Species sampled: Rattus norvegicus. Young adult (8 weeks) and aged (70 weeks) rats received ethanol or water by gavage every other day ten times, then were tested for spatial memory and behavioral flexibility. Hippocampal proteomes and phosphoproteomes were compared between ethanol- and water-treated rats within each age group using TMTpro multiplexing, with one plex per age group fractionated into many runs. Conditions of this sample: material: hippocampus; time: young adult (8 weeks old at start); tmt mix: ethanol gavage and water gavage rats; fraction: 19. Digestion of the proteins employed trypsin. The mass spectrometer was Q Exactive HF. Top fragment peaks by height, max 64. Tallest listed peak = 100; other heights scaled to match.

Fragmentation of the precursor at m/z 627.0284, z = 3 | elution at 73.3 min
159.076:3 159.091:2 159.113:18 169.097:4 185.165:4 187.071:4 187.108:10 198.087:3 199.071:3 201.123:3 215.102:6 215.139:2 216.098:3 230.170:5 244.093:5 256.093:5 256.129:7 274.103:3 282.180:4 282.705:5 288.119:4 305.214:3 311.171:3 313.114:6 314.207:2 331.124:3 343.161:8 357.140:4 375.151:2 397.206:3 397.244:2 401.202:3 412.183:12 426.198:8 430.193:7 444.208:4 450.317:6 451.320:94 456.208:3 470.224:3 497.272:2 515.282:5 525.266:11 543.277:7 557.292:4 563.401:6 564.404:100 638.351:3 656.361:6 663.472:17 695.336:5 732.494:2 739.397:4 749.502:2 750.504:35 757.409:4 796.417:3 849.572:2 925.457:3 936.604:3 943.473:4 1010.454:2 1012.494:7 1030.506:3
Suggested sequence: VDQSILTGESVSVIK(tmtpro) 99%
Modified residues: a TMTpro tag on K15
Calculated monoisotopic mass: 1878.0634 Da
Precursor mass error: -0.0 ppm
Bonds covered: 12 of 14
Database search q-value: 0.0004
Measured neutral mass: 1878.063 Da
Residues whose order the peaks leave open: V1-D2, G8-E9
Identified fragments:
159.076 3 internal TG
159.091 2 ?
159.113 18 ?
169.097 4 ?
185.165 4 ?
187.071 4 internal GE
187.108 10 a2
198.087 3 internal QS-H2O
199.071 3 ?
201.123 3 internal SI
215.102 6 b2
215.139 2 internal LT
216.098 3 internal QS
230.170 5 ?
244.093 5 internal DQ
256.093 5 internal GES-H2O
256.129 7 ?
274.103 3 internal GES
282.180 4 ?
282.705 5 y2++
288.119 4 internal TGE
305.214 3 intact tag
311.171 3 ?
313.114 6 internal DQS-H2O
314.207 2 internal SIL
331.124 3 internal DQS
343.161 8 b3
357.140 4 ?
375.151 2 internal TGES
397.206 3 ?
397.244 2 ?
401.202 3 internal LTGE
412.183 12 b4-H2O
426.198 8 ?
430.193 7 b4
444.208 4 internal DQSI
450.317 6 ?
451.320 94 y1
456.208 3 ?
470.224 3 ?
497.272 2 ?
515.282 5 a5
525.266 11 b5-H2O
543.277 7 b5
557.292 4 ?
563.401 6 ?
564.404 100 y2
638.351 3 b6-H2O
656.361 6 b6
663.472 17 y3
695.336 5 ?
732.494 2 y4-H2O
739.397 4 b7-H2O
749.502 2 ?
750.504 35 y4
757.409 4 b7
796.417 3 b8-H2O
849.572 2 y5
925.457 3 b9-H2O
936.604 3 y6
943.473 4 b9
1010.454 2 ?
1012.494 7 b10-H2O
1030.506 3 b10